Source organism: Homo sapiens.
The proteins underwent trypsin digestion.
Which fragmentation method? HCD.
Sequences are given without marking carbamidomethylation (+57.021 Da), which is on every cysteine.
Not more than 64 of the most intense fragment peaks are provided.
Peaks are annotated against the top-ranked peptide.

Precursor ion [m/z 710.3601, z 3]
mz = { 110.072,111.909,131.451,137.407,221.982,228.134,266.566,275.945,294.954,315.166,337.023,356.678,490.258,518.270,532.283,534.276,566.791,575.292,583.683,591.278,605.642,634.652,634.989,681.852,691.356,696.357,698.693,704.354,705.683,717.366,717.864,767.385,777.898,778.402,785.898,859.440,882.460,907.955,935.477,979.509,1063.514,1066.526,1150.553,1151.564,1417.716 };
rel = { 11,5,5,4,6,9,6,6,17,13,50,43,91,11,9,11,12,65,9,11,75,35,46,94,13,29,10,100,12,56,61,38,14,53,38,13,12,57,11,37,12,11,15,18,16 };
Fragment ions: 110.072 is immonium H; 228.134 is b3; 315.166 is b4; 356.678 is y8^2; 490.258 is y11^2; 518.270 is y6; 566.791 is b12-H2O^2; 575.292 is y7; 634.652 is y20^3; 634.989 is y20^3+i; 681.852 is y15^2; 691.356 is y22^3; 696.357 is b7; 704.354 is precursor-H2O^3; 717.366 is y16^2; 717.864 is y16^2+i; 767.385 is b8; 777.898 is b16^2; 785.898 is y17^2; 859.440 is y18^2; 882.460 is y10; 907.955 is y19^2; 935.477 is b10; 979.509 is y11; 1063.514 is b11; 1066.526 is y12; 1150.553 is b12; 1151.564 is b12+i; 1417.716 is b15
Candidates:
1. GGLSPFHAPAQSPGLHGGAAGSR [near certain]
Calculated monoisotopic mass: 2128.0562 Da; Share of listed intensity explained: 77%; Bonds covered: 14 of 22; Protein's organism: Homo sapiens; Neutral mass: 2128.058 Da; Stretches of unproven order: G2-L3, P9-A10, G14-L15, G18-R23